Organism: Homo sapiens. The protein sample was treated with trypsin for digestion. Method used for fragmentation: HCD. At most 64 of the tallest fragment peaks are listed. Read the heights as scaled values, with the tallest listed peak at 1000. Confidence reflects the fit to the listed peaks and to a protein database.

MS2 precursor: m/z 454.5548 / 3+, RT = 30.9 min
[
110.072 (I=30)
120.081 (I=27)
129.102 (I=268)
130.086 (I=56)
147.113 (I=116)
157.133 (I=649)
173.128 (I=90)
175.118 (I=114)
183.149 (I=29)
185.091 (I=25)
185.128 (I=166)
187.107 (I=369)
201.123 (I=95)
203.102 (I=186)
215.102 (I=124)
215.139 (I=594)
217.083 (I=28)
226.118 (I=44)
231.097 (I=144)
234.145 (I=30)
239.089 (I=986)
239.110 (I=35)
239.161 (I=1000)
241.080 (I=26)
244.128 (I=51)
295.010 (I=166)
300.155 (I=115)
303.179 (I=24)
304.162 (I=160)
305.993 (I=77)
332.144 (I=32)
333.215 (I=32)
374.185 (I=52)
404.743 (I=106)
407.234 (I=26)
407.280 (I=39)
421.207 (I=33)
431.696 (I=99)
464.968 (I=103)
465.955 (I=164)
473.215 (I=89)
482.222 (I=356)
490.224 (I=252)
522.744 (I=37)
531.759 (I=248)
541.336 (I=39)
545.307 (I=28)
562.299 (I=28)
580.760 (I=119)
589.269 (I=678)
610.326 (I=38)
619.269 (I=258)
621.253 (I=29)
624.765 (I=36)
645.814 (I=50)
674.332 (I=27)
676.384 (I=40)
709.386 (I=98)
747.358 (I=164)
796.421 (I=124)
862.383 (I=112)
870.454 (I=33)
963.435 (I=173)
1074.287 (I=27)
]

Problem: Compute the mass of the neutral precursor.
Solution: Result 1360.643 Da; calc: (m/z − 1.00728) × 3.

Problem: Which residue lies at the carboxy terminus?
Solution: R, arginine.

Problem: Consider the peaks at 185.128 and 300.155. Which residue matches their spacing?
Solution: The separation is 115.027, consistent with aspartate (D) at residue mass 115.027.

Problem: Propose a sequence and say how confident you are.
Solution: ALDVTDKEGEER, 0.99

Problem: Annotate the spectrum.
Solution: y1 175.118, y2 304.162, y4 490.224, y5 619.269, y6 747.358, y6++ 374.185, y7 862.383, y7++ 431.696, y8 963.435, y8++ 482.222, y9++ 531.759, y10++ 589.269, y11++ 645.814, b2 185.128, b3 300.155, y8-H2O++ 473.215, y9-H2O++ 522.744, y10-NH3++ 580.760, a2 157.133, internal-VT-CO 173.128, internal-DV-CO 187.107, internal-VT 201.123, internal-DV 215.102, internal-TD 217.083, internal-DK 244.128

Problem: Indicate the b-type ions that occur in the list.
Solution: b2 and b3.